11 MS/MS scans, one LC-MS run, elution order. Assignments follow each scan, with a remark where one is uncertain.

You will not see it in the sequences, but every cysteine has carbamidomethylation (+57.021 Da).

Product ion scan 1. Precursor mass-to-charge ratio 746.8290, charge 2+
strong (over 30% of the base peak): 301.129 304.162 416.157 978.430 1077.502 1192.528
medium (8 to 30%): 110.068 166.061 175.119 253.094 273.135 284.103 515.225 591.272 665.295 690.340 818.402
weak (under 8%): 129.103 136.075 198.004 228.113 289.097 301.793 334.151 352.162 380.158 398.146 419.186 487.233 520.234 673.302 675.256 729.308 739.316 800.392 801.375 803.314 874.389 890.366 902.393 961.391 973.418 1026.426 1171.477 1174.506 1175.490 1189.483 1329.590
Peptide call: YHDVCQVATDER (99%)
From protein: Cytochrome P450 55A2 (SMACR_06378, A0A8S8ZM84)
Organism: Sordaria macrospora
Ions assigned: 175.119 y1, 304.162 y2, 419.186 y3, 520.234 y4, 591.272 y5, 690.340 y6, 818.402 y7, 978.430 y8, 1077.502 y9, 1192.528 y10, 1329.590 y11, 665.295 y11++, 301.129 b2, 416.157 b3, 515.225 b4, 675.256 b5, 803.314 b6, 902.393 b7, 973.418 b8, 1189.483 b10, 800.392 y7-H2O, 801.375 y7-NH3, 1174.506 y10-H2O, 1175.490 y10-NH3, 398.146 b3-H2O, 1171.477 b10-H2O, 273.135 a2, 487.233 a4, 874.389 a7, 253.094 int HD, 289.097 int CQ, 352.162 int HDV, 136.075 Y immonium

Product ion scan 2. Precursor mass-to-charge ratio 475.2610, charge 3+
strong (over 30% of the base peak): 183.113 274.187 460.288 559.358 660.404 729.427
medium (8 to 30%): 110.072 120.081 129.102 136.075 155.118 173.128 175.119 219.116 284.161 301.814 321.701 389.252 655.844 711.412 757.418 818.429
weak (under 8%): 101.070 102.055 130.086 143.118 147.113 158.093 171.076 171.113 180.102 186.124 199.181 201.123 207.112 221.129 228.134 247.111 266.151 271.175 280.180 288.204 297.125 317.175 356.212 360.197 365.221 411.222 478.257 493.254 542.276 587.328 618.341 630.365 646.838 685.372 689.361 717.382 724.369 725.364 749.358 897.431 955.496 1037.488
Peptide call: IGGIGAHTSAVADVR (99%)
From protein: Pre-mRNA processing factor 4 (PRP4)-like domain-containing protein (SMACR_02917, A0A8S8ZUY4)
Organism: Sordaria macrospora
Ions assigned: 175.119 y1, 274.187 y2, 630.365 y6, 717.382 y7, 818.429 y8, 955.496 y9, 478.257 y9++, 542.276 y11++, 655.844 y14++, 171.113 b2, 228.134 b3, 158.093 y1-NH3, 646.838 y14-H2O++, 689.361 b8-H2O, 143.118 a2, 110.072 H immonium

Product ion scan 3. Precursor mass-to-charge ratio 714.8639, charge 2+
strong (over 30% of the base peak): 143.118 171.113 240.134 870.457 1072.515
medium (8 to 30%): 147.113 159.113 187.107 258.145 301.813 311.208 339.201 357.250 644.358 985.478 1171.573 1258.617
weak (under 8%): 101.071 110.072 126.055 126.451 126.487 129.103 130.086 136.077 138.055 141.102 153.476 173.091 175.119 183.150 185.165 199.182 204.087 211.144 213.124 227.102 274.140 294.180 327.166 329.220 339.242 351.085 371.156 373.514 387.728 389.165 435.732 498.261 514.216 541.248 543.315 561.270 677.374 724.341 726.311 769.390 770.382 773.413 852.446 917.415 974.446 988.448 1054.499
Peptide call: AVSVSDPETGEPIK (99%)
From protein: Glutamate--tRNA ligase, mitochondrial (SMACR_01900, A0A8S8ZYM0)
Organism: Sordaria macrospora
Ions assigned: 147.113 y1, 357.250 y3, 543.315 y5, 644.358 y6, 870.457 y8, 435.732 y8++, 985.478 y9, 1072.515 y10, 1258.617 y12, 171.113 b2, 258.145 b3, 129.103 y1-H2O, 130.086 y1-NH3, 339.242 y3-H2O, 852.446 y8-H2O, 1054.499 y10-H2O, 240.134 b3-H2O, 339.201 b4-H2O, 143.118 a2, 159.113 int VS-CO, 183.150 int PI-CO, 187.107 int VS, 211.144 int PI, 227.102 int PE, 274.140 int SVS, 389.165 int SVSD, 514.216 int PETGE

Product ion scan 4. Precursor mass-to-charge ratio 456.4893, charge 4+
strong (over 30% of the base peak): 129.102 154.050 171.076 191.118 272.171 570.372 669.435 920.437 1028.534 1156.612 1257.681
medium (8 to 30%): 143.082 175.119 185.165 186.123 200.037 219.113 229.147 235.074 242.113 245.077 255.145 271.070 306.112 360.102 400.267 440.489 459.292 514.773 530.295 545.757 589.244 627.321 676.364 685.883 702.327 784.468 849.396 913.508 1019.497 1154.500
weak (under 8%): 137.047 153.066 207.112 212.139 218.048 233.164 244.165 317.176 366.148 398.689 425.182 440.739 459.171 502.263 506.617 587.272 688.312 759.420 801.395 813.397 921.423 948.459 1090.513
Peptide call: SM[+15.9949]AFLTKDEDVLGKPR (99%)
From protein: Vacuolar protein sorting-associated protein (SMACR_09548, A0A8S8ZY54)
Organism: Sordaria macrospora
Ions assigned: 175.119 y1, 272.171 y2, 400.267 y3, 229.147 y4++, 570.372 y5, 669.435 y6, 784.468 y7, 913.508 y8, 1028.534 y9, 514.773 y9++, 1257.681 y11, 685.883 y12++, 759.420 y13++, 506.617 y13+++, 530.295 y14+++, 235.074 b2, 306.112 b3, 1154.500 b10, 255.145 y2-NH3, 171.076 b2-CH4SO, 242.113 b3-CH4SO, 502.263 b5-CH4SO, 440.489 precursor-CH4SO++++, 186.123 int GK, 191.118 int AF-CO, 219.113 int AF, 245.077 int DE, 360.102 int DED, 366.148 int M[+15.9949]AF, 459.171 int DEDV, 440.739 precursor-CH4SO++++ iso1

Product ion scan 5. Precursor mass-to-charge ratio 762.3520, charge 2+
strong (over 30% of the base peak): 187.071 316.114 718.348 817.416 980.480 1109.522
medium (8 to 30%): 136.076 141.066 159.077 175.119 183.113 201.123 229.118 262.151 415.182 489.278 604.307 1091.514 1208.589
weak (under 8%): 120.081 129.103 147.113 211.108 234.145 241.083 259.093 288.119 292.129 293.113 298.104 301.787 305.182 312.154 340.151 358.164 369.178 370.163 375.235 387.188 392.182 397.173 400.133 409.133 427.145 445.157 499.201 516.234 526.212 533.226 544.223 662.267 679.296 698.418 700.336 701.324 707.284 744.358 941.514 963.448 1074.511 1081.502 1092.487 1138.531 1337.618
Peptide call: GEEVEYVNDNLSR (99%)
From protein: Methionine aminopeptidase 2 (SMACR_05580, A0A8S8ZGL3)
Organism: Sordaria macrospora
Ions assigned: 175.119 y1, 262.151 y2, 375.235 y3, 489.278 y4, 604.307 y5, 718.348 y6, 817.416 y7, 980.480 y8, 1109.522 y9, 1208.589 y10, 187.071 b2, 316.114 b3, 415.182 b4, 544.223 b5, 707.284 b6, 700.336 y6-H2O, 701.324 y6-NH3, 963.448 y8-NH3, 1091.514 y9-H2O, 1092.487 y9-NH3, 298.104 b3-H2O, 397.173 b4-H2O, 526.212 b5-H2O, 159.077 a2, 288.119 a3, 387.188 a4, 679.296 a6, 183.113 int LS-H2O, 201.123 int LS, 211.108 int EV-H2O, 229.118 int EV, 241.083 int EE-H2O, 259.093 int EE, 293.113 int EY, 340.151 int EEV-H2O, 358.164 int EEV, 392.182 int VEY, 136.076 Y immonium

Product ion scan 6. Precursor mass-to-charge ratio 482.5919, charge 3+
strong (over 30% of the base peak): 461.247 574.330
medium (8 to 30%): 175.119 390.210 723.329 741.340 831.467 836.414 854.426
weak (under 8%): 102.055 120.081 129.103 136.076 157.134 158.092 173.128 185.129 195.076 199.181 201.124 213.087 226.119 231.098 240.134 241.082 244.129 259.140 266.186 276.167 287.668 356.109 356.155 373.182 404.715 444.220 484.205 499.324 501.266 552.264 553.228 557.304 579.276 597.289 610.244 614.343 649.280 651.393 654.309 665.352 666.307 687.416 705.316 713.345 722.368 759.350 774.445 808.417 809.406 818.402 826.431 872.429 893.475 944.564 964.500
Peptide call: EEDKLGSLLANTR (99%)
From protein: Structural maintenance of chromosomes protein (SMACR_01999, A0A8S8ZS30)
Organism: Sordaria macrospora
Ions assigned: 175.119 y1, 276.167 y2, 390.210 y3, 461.247 y4, 574.330 y5, 287.668 y5++, 687.416 y6, 774.445 y7, 831.467 y8, 759.350 b7, 872.429 b8, 158.092 y1-NH3, 259.140 y2-NH3, 373.182 y3-NH3, 444.220 y4-NH3, 557.304 y5-NH3, 241.082 b2-H2O, 356.109 b3-H2O, 484.205 b4-H2O, 597.289 b5-H2O, 654.309 b6-H2O, 741.340 b7-H2O, 854.426 b8-H2O, 102.055 a1, 231.098 a2, 157.134 int LA-CO, 173.128 int SL-CO, 185.129 int LA, 201.124 int SL, 244.129 int DK

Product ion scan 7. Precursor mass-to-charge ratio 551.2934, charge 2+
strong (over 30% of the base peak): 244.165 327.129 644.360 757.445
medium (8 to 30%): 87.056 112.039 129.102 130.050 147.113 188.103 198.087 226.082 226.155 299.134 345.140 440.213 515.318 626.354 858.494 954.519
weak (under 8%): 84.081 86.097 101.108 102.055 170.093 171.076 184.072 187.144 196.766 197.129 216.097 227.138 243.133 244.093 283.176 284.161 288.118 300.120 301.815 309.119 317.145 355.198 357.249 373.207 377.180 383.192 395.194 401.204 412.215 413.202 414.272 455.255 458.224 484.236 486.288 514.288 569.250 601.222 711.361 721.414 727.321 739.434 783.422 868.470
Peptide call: ENTIEAVPTK (55%); or ETNIEAVTPK (10%); or ETNIEAVPTK (5%)
The order of two neighbouring residues is in doubt.
Ions assigned, assuming the first: 147.113 y1, 515.318 y5, 644.360 y6, 757.445 y7, 858.494 y8, 244.093 b2, 345.140 b3, 458.224 b4, 129.102 y1-H2O, 626.354 y6-H2O, 739.434 y7-H2O, 954.519 y9-H2O, 226.082 b2-H2O, 327.129 b3-H2O, 440.213 b4-H2O, 102.055 a1, 216.097 a2, 317.145 a3, 197.129 int VP, 243.133 int IE, 84.081 K-NH3 immonium, 86.097 L/I immonium, 87.056 N immonium, 101.108 K immonium

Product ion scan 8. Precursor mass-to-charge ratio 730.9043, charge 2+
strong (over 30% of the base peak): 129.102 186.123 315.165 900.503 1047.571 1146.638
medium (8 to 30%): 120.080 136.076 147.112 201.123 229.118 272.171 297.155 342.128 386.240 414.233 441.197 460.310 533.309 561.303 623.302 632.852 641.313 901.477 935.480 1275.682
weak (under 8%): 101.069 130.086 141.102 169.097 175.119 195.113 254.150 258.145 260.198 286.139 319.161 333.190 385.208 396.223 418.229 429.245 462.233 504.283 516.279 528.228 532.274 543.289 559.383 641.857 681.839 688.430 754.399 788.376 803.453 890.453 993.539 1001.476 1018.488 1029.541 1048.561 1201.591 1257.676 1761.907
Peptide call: GKEVFPDEVSLIK (99%)
From protein: Uncharacterized protein (SMACR_00206, A0A8S9A4A3)
Organism: Sordaria macrospora
Ions assigned: 147.112 y1, 260.198 y2, 460.310 y4, 559.383 y5, 688.430 y6, 803.453 y7, 900.503 y8, 1047.571 y9, 1146.638 y10, 1275.682 y11, 186.123 b2, 315.165 b3, 414.233 b4, 561.303 b5, 1001.476 b9, 1201.591 b11, 129.102 y1-H2O, 130.086 y1-NH3, 1257.676 y11-H2O, 169.097 b2-NH3, 297.155 b3-H2O, 396.223 b4-H2O, 543.289 b5-H2O, 386.240 a4, 533.309 a5, 201.123 int SL, 229.118 int EV, 258.145 int KE, 342.128 int PDE, 441.197 int PDEV, 504.283 int KEVF, 528.228 int PDEVS, 641.313 int PDEVSL, 120.080 F immonium

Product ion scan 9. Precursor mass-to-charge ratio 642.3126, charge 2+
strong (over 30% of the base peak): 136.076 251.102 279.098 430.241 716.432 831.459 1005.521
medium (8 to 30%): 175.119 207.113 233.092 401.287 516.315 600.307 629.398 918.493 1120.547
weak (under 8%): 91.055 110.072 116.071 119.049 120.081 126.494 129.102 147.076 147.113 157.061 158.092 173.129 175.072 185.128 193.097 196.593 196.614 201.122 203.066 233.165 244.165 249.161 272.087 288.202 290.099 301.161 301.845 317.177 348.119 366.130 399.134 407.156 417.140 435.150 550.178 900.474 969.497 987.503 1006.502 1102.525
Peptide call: YDSSDSLDLLR (99%)
From protein: DUF676 domain-containing protein (SMACR_05907, A0A8S8ZYV7)
Organism: Sordaria macrospora
Ions assigned: 175.119 y1, 288.202 y2, 401.287 y3, 516.315 y4, 629.398 y5, 716.432 y6, 831.459 y7, 918.493 y8, 1005.521 y9, 1120.547 y10, 279.098 b2, 366.130 b3, 158.092 y1-NH3, 900.474 y8-H2O, 987.503 y9-H2O, 348.119 b3-H2O, 435.150 b4-H2O, 550.178 b5-H2O, 251.102 a2, 147.076 int SS-CO, 157.061 int SS-H2O, 173.129 int SL-CO, 175.072 int SS, 201.122 int SL, 203.066 int DS, 272.087 int DSS-H2O, 290.099 int DSS, 136.076 Y immonium

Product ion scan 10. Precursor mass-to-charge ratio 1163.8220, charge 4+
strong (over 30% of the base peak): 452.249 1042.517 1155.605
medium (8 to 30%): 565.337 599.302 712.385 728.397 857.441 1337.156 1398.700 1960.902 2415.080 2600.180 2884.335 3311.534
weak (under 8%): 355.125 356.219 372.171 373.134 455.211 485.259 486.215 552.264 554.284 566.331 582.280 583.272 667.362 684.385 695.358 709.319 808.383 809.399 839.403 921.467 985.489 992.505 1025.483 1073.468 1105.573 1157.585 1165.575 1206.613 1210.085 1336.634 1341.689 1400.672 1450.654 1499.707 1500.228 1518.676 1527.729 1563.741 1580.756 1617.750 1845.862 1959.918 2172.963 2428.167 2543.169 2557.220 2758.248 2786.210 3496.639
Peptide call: IIEENLPPLEDEKDDTHQIVVEDPDLEQGWIGQEYIFTGK (90%)
From protein: Sec20 C-terminal domain-containing protein (SMACR_00227, A0A8S9A6P4)
Organism: Sordaria macrospora
Ions assigned: 452.249 y4, 565.337 y5, 728.397 y6, 857.441 y7, 985.489 y8, 1042.517 y9, 1155.605 y10, 1341.689 y11, 1398.700 y12, 356.219 b3, 485.259 b4, 599.302 b5, 712.385 b6, 2557.220 b22, 1336.634 b23++, 2884.335 b25, 1563.741 b27++, 3311.534 b29, 1025.483 y9-NH3, 1500.228 y26-H2O++, 582.280 b5-NH3, 695.358 b6-NH3, 809.399 b14-H2O++, 684.385 a6, 355.125 int EEN-H2O, 373.134 int EEN, 455.211 int PLED, 486.215 int IEEN, 552.264 int PPLED, 583.272 int PDLEQ

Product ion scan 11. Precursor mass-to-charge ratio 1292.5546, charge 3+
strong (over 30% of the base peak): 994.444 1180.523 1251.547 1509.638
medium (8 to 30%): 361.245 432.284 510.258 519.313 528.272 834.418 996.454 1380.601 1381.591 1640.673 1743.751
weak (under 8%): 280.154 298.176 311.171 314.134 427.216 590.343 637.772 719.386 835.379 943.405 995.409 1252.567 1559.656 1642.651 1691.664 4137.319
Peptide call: DVLQEEDNM[+15.9949]EDFLNPVTETMEEAWCDEASATLK (90%)
From protein: glutamate--tRNA ligase (SMACR_05130, A0A8S8ZMM9)
Organism: Sordaria macrospora
Ions assigned: 361.245 y3, 432.284 y4, 519.313 y5, 590.343 y6, 719.386 y7, 834.418 y8, 994.444 y9, 1180.523 y10, 1251.547 y11, 1380.601 y12, 1509.638 y13, 1640.673 y14, 943.405 b8, 1691.664 b14-NH3, 298.176 int PVT, 311.171 int NPV, 427.216 int PVTE

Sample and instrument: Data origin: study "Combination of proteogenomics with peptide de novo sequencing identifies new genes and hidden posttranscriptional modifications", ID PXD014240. Sampled organism(s): Sordaria macrospora. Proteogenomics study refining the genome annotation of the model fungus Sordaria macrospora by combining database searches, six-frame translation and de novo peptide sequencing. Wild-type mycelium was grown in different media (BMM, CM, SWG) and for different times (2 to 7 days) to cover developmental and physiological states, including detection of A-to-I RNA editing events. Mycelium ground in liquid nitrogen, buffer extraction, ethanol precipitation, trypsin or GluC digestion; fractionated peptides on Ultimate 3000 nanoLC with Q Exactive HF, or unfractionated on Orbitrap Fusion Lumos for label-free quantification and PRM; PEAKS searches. The sample was digested using trypsin.